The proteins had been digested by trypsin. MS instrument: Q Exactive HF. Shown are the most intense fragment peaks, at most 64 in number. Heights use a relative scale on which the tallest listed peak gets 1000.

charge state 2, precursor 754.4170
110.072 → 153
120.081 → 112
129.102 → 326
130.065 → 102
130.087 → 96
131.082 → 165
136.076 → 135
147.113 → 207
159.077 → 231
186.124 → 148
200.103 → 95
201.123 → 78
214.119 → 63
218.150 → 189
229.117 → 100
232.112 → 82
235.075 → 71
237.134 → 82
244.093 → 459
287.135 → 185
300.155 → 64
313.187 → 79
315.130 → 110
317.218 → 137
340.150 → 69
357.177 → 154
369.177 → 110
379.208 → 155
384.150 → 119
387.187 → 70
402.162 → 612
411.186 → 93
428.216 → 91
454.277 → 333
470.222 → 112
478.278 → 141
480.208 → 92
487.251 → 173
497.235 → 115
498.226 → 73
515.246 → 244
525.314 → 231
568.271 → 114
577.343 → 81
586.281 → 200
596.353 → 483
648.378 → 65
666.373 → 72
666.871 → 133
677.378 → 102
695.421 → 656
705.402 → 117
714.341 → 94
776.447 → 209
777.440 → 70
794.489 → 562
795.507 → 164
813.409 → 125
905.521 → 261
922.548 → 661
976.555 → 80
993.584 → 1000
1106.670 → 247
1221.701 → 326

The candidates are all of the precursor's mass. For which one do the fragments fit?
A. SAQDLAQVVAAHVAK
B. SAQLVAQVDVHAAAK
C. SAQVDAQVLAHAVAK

A, which is SAQDLAQVVAAHVAK. The b and y ion matches total 19 for A, 6 for B and 8 for C.

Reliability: secure
What each peak is:
147.113 y1
218.150 y2
317.218 y3
454.277 y4
525.314 y5
596.353 y6
695.421 y7
794.489 y8
922.548 y9
993.584 y10
1106.670 y11
1221.701 y12
159.077 b2
287.135 b3
402.162 b4
515.246 b5
586.281 b6
714.341 b7
813.409 b8
129.102 y1-H2O
130.087 y1-NH3
201.123 y2-NH3
905.521 y9-NH3
976.555 y10-NH3
666.373 y13-H2O++
666.871 y13-NH3++
384.150 b4-H2O
497.235 b5-H2O
568.271 b6-H2O
131.082 a2
487.251 a5
200.103 internal AQ
229.117 internal DL
237.134 internal HV
244.093 internal QD
300.155 internal DLA
313.187 internal LAQ
315.130 internal AQD
357.177 internal QDL
379.208 internal VAAH
428.216 internal AQDL
110.072 imm(H)